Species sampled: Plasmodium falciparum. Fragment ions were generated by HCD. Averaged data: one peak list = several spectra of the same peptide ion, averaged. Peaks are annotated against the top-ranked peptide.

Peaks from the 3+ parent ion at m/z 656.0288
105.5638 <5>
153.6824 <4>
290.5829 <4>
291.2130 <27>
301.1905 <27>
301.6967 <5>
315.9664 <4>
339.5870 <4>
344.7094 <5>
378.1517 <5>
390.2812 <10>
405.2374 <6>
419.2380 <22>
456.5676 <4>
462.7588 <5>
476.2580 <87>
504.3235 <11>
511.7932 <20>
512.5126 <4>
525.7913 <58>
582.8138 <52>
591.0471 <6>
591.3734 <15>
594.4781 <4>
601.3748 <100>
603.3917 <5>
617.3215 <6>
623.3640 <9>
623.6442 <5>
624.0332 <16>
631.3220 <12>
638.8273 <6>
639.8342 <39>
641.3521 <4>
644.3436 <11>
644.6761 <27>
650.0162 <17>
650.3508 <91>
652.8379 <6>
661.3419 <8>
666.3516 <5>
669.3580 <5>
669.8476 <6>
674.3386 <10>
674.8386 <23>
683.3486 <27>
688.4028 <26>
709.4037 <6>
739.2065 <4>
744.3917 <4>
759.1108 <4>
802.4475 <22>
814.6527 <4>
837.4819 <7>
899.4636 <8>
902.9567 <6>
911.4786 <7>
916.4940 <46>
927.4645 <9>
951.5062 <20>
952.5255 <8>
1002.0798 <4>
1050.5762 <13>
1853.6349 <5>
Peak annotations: 291.2130 [y_1], 390.2812 [y_2], 504.3235 [y_3], 601.3748 [y_4], 301.1905 [y_4++], 688.4028 [y_5], 344.7094 [y_5++], 802.4475 [y_6], 916.4940 [y_7], 709.4037 [b_3], 419.2380 [b_4++], 951.5062 [b_5], 476.2580 [b_5++], 1050.5762 [b_6], 525.7913 [b_6++], 582.8138 [b_7++], 639.8342 [b_8++], 683.3486 [b_9++], 899.4636 [y_7-NH3], 631.3220 [b_8-NH3++], 674.3386 [b_9-H2O++], 674.8386 [b_9-NH3++], 650.0162 [parent-H2O+++], 650.3508 [parent-NH3+++], 301.6967 [y_4++ 13C], 952.5255 [b_5 13C]
Proposed sequence: (itraq4)-K(itraq4)YEQNVNNSPNVK(itraq4)
Est. probability: 0.99
Modified residues: an iTRAQ 4-plex tag on the N-terminus, an iTRAQ 4-plex tag on K1 and an iTRAQ 4-plex tag on K13 | Formula: C77[13C]9H140N23[15N]3O26 | Monoisotopic mass: 1965.0645 Da | Explained intensity: 75% | Residues the ladder does not order: K1-E3